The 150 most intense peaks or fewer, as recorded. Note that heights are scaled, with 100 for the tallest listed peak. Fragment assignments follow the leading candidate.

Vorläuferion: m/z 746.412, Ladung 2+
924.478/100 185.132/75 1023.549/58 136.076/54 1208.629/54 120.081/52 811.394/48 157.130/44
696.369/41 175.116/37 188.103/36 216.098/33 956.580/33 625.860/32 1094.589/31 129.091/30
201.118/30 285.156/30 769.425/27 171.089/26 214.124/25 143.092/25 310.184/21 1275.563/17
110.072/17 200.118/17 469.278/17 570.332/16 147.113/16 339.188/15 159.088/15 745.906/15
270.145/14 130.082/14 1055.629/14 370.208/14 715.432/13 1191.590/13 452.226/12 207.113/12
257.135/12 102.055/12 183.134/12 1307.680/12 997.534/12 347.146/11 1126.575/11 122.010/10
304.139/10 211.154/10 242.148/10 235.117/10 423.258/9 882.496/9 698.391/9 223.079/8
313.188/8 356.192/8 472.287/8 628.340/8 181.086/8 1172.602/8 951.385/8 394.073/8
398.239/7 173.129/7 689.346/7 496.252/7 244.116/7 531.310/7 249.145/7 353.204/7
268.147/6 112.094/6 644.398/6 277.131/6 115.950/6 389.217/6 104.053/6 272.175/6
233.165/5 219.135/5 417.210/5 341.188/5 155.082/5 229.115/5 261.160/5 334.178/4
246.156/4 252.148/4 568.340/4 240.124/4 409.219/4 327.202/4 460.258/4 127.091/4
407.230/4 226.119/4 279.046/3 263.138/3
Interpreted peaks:
| m/z | ion |
|---|---|
| 136.08 | imm(Y) |
| 185.13 | b2 |
| 285.16 | internal VNA |
| 327.20 | internal LVN |
| 398.24 | b4 |
| 409.22 | y3 |
| 469.28 | b5 |
| 496.25 | y4 |
| 568.34 | b6 |
| 696.37 | y6 |
| 811.39 | y7 |
| 924.48 | y8 |
| 1023.55 | y9 |
| 1094.59 | y10 |
| 1191.59 | y11-NH3 |
| 1208.63 | y11 |
Likeliest peptide: ALVNAVIDSLSAYR, 99%
Modified residues: none | Chemical formula: C66H110N18O21 | Monoisotopic mass: 1490.8093 Da | Share of listed intensity explained: 34% | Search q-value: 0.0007 | From protein: SEC24 homolog A, COPII coat complex component (SEC24A, E1BSA7) | Measured neutral mass: 1490.809 Da

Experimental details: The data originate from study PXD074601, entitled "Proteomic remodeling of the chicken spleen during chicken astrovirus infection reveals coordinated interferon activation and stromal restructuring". The analysed material came from Gallus gallus. Sample conditions: strain: specific-pathogen-free White Leghorn; material: spleen; time: 4 days post-infection. The peptides come from proteins digested with trypsin. Data were collected on Q Exactive.